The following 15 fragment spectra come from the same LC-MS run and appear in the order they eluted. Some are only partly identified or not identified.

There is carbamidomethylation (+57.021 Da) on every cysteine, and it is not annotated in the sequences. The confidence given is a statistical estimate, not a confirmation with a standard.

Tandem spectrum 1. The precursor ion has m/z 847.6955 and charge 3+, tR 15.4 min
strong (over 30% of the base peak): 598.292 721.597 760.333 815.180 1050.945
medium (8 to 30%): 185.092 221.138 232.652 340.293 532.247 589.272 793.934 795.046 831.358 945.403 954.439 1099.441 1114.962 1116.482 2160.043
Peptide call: RSPQEPSGDGGGNDAGNNAGNGGNEGR [0.90]
Cleavages seen: 8 of 26
Fragment annotation:
598.292 b5
760.333 y8
954.439 b9
589.272 y6
831.358 y9
185.092 int. SP
1116.482 y12
945.403 y10
1099.441 y12-NH3
532.247 y5

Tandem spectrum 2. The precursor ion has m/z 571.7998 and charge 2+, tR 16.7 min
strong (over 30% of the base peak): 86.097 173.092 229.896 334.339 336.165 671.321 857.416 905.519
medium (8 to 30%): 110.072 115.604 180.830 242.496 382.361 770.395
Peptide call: TAISVHSGGSAR [0.90]
Cleavages seen: 4 of 11
Fragment annotation:
857.416 y9
671.321 y7
86.097 imm L/I
173.092 b2
336.165 y7++
770.395 y8
110.072 imm H

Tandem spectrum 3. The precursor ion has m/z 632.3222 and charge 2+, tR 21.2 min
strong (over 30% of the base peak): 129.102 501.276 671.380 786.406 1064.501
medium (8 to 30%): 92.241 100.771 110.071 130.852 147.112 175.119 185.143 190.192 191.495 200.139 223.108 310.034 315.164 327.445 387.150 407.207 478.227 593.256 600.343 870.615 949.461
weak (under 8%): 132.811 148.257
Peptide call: AKDYDAVGPATR [0.99]
Cleavages seen: 7 of 11
Fragment annotation:
1064.501 y10
671.380 y7
501.276 y5
786.406 y8
200.139 b2
949.461 y9
600.343 y6
175.119 y1
315.164 b3
478.227 b4
593.256 b5

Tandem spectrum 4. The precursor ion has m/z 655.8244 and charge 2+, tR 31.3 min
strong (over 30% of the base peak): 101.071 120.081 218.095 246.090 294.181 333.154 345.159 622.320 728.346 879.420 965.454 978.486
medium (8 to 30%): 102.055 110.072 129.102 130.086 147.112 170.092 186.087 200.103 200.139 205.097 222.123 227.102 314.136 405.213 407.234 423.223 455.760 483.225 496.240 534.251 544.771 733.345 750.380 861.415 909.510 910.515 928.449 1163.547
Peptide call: FGQVEQAQEFK [0.99]
Cleavages seen: 8 of 10
Fragment annotation:
120.081 imm F
333.154 b3
101.071 imm Q
879.420 y7
978.486 y8
622.320 y5
294.181 y2
200.103 int. QA
147.112 y1
129.102 y1-H2O
205.097 b2
186.087 int. GQ
544.771 y9-H2O++
750.380 y6
130.086 y1-NH3
733.345 y6-NH3
861.415 y7-H2O
405.213 y3-H2O
102.055 imm E
534.251 y4-NH3
423.223 y3

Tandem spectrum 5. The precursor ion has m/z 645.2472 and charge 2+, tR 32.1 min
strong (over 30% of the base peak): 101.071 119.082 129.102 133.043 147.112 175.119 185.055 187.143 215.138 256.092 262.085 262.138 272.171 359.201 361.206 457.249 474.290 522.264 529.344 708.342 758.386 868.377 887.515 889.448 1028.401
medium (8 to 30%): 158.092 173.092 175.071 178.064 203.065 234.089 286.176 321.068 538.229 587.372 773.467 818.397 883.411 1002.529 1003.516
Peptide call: TCCCWYSPR [0.99]
Cleavages seen: 7 of 8
Fragment annotation:
1028.401 y7
359.201 y3
868.377 y6
522.264 y4
262.085 b2
175.119 y1
708.342 y5
133.043 imm C(cam)
272.171 y2
158.092 y1-NH3
234.089 a2

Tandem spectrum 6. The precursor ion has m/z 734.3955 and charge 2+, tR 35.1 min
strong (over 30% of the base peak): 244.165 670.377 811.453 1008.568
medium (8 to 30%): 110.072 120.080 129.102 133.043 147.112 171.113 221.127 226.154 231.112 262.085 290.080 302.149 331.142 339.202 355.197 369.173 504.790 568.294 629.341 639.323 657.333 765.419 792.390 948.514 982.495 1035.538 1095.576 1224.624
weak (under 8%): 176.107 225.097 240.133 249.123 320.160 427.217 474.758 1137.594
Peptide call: FTALSHPEVLEPK [0.99]
Cleavages seen: 9 of 12
Fragment annotation:
244.165 y2
811.453 y7
302.149 b3-H2O
1224.624 b11
226.154 y2-H2O
1035.538 y9
129.102 y1-H2O
231.112 b2-H2O
355.197 y3-H2O
147.112 y1
568.294 int. PEVLE
110.072 imm H
948.514 y8
657.333 b6
120.080 imm F
639.323 b6-H2O
221.127 a2
629.341 a6
1095.576 b10
982.495 b9
249.123 b2
474.758 y8++
320.160 b3
225.097 int. SH

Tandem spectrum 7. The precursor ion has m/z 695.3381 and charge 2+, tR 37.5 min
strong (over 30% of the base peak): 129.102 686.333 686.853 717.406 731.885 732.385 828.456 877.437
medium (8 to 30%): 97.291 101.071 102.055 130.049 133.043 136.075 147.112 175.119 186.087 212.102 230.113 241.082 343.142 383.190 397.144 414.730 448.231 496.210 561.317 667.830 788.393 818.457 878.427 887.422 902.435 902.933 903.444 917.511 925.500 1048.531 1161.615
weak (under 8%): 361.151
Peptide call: QGNNVCGVLCIR [0.99]
Cleavages seen: 6 of 11
Fragment annotation:
877.437 y7
686.333 p-H2O++
717.406 y6
496.210 b5-NH3
561.317 y4
175.119 y1
397.144 b4-NH3
448.231 y3
133.043 imm C(cam)
101.071 a1
186.087 b2

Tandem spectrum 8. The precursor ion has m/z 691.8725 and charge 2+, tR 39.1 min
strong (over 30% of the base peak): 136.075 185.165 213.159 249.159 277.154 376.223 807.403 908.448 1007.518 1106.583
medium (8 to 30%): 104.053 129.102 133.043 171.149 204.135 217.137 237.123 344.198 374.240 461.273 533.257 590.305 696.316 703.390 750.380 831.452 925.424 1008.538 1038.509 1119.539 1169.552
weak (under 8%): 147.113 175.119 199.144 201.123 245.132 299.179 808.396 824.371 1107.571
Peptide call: YIVVTGGTMSGLGK [0.99]
Cleavages seen: 9 of 13
Fragment annotation:
249.159 a2
277.154 b2
908.448 y10
136.075 imm Y
185.165 int. IV-CO
213.159 int. IV
376.223 b3
807.403 y9
1007.518 y11
1106.583 y12
171.149 int. VV-CO
461.273 y5
750.380 y8
129.102 y1-H2O
204.135 y2
374.240 y4
104.053 imm M
147.113 y1
199.144 int. VV
201.123 int. VT
Another precursor seems to contribute: TYCQQIGNLMR (2+, m/z 692.33): y1 175.119, y5 590.305, y6 703.390, y7 831.452, y9 1119.539

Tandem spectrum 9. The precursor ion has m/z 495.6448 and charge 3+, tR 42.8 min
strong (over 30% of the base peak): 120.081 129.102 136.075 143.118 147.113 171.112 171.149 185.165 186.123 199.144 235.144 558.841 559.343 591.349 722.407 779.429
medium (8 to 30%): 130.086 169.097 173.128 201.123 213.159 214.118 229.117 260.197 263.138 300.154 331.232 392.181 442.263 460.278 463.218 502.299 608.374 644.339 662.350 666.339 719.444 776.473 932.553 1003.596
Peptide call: AVVVLANVKPFTVK [0.99]
Cleavages seen: 8 of 13
Fragment annotation:
143.118 a2
129.102 y1-H2O
147.113 y1
171.112 b2
591.349 y5
120.081 imm F
558.841 y10++
130.086 y1-NH3
1003.596 y9
502.299 y9++
932.553 y8
608.374 y11++
719.444 y6

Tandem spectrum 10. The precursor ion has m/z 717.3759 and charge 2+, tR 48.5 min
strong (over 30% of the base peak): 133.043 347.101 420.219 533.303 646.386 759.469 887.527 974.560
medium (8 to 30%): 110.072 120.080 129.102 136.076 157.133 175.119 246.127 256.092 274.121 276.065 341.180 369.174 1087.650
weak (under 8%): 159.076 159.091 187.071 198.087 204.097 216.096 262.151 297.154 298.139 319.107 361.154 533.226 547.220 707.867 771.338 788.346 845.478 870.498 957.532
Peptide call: ADCLSQLILGTSR [0.99]
Cleavages seen: 10 of 12
Fragment annotation:
974.560 y9
347.101 b3
533.303 y5
420.219 y4
646.386 y6
759.469 y7
133.043 imm C(cam)
887.527 y8
1087.650 y10
246.127 int. CL-CO
175.119 y1
276.065 int. DC
274.121 int. CL
262.151 y2
957.532 y9-NH3
159.076 a2
187.071 b2
319.107 a3
216.096 int. SQ
870.498 y8-NH3
361.154 int. CLS
771.338 b7-NH3
198.087 int. SQ-H2O
547.220 b5

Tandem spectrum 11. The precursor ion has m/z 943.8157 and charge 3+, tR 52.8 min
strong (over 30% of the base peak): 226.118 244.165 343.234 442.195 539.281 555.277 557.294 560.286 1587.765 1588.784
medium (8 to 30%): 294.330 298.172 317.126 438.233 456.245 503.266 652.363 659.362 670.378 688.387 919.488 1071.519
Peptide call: TSATLTIPQTDLPEADQQFLVGCVPK [0.90]
Cleavages seen: 7 of 25
Fragment annotation:
244.165 y2
555.277 int. PQTDL
442.195 int. PQTD
560.286 y5
557.294 b6-H2O
1587.765 y14
226.118 int. PQ
343.234 y3
670.378 b7-H2O
1071.519 y19++
659.362 y6
688.387 b7
456.245 b5-H2O
503.266 y4
317.126 int. VGC

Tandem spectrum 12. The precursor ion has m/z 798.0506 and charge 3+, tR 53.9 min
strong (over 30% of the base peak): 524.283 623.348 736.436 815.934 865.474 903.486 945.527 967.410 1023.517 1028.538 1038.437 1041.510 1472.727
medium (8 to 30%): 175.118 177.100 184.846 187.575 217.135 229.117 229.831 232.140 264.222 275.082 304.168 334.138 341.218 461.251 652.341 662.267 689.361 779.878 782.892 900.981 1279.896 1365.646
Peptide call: CDPTWHGIAPSAAYEIVFTTR [0.90]
Cleavages seen: 8 of 20
Fragment annotation:
524.283 y4
865.474 y7
623.348 y5
1028.538 y8
736.436 y6
967.410 b8
1038.437 b9
175.118 y1

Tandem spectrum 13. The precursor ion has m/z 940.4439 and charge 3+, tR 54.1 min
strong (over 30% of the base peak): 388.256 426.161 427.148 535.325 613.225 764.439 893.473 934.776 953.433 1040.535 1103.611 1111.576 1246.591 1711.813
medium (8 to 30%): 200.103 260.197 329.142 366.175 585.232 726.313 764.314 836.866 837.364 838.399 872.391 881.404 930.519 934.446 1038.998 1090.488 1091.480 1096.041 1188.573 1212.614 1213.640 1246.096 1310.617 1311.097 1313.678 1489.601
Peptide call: QAEDWLLDHPDADTTAFETQFGALK [0.99]
Cleavages seen: 14 of 24
Fragment annotation:
1040.535 y9
893.473 y8
1711.813 y16
1111.576 y10
764.439 y7
613.225 b5-NH3
535.325 y5
388.256 y4
426.161 b4-H2O
934.776 p-NH3+++
427.148 b4-NH3
953.433 b8-H2O
1246.591 y22++ M+1
200.103 b2
1091.480 b9-NH3
260.197 y2
934.446 p-H2O+++
726.313 b6-NH3
1212.614 y11
1313.678 y12
1090.488 b9-H2O
1038.998 y19++
1310.617 y23++
1489.601 b13-NH3
881.404 b16-H2O++
329.142 b3
838.399 b7-H2O
366.175 int. LDH
1246.096 y22++
1188.573 y21++

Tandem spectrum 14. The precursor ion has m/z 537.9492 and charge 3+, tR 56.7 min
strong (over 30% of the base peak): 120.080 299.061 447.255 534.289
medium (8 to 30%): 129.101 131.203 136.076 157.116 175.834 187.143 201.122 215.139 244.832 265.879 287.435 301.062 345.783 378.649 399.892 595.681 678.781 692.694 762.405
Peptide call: TLVEYIMDISAQTK [0.90]
Cleavages seen: 4 of 13
Fragment annotation:
534.289 y5
447.255 y4
187.143 a2
136.076 imm Y
762.405 y7
129.101 y1-H2O
215.139 b2

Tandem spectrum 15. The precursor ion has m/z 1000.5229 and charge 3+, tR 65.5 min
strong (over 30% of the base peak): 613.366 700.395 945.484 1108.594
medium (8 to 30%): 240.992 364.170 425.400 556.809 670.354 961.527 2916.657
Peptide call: LPSGGPLPELFTFSQLELQNMSPAAQVK [0.60]
Fragment annotation:
613.366 y6
700.395 y7
1108.594 b11
945.484 y9
961.527 b10

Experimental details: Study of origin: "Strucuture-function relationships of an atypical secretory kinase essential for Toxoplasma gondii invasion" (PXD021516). The sample was obtained from Toxoplasma gondii GT1. Proteins were digested with trypsin. Spectra were acquired on Q Exactive Plus.